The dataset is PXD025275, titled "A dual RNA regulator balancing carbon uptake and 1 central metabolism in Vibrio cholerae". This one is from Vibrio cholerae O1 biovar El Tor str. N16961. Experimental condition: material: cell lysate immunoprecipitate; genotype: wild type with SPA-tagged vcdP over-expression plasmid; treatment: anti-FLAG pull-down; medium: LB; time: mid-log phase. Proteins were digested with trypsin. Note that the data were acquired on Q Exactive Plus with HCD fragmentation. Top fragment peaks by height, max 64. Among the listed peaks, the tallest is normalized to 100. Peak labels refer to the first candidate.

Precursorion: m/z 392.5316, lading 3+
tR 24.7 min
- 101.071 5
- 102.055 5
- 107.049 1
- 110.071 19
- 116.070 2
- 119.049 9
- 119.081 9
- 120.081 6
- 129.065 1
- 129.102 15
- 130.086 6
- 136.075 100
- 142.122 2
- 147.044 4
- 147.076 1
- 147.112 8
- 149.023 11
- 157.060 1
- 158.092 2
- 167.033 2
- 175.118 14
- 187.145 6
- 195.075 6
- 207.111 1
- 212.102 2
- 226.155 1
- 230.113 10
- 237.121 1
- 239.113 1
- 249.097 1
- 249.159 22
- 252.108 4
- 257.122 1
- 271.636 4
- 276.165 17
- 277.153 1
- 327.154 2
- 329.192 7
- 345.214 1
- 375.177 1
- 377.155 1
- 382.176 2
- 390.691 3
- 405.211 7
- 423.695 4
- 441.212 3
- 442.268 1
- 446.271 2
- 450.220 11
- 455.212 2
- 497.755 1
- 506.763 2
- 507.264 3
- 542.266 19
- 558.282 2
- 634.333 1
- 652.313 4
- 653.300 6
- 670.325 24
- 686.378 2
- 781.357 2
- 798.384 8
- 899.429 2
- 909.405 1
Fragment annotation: 101.071 (imm Q) | 102.055 (imm E) | 110.071 (imm H) | 136.075 (imm Y) | 158.092 (y1-NH3) | 175.118 (y1) | 212.102 (TQ-H2O internal) | 230.113 (TQ internal) | 249.159 (a2) | 257.122 (QQ internal) | 271.636 (y4(2+)) | 276.165 (y2) | 277.153 (b2) | 327.154 (y5-NH3(2+)) | 390.691 (y6-H2O(2+)) | 405.211 (y3) | 441.212 (y7-H2O(2+)) | 450.220 (y7(2+)) | 497.755 (y8-H2O(2+)) | 506.763 (y8(2+)) | 542.266 (y4) | 652.313 (y5-H2O) | 653.300 (y5-NH3) | 670.325 (y5) | 781.357 (y6-NH3) | 798.384 (y6) | 899.429 (y7)
Interpretation: YLTQQHETR
Certainty: 99%
PTMs: none | Mass error: -0.1 ppm | Bonds covered: 8 of 8 | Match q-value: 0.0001 | From protein: Transcriptional regulator, LysR family (VC_A0830, Q9KLB6) | Location: 237-245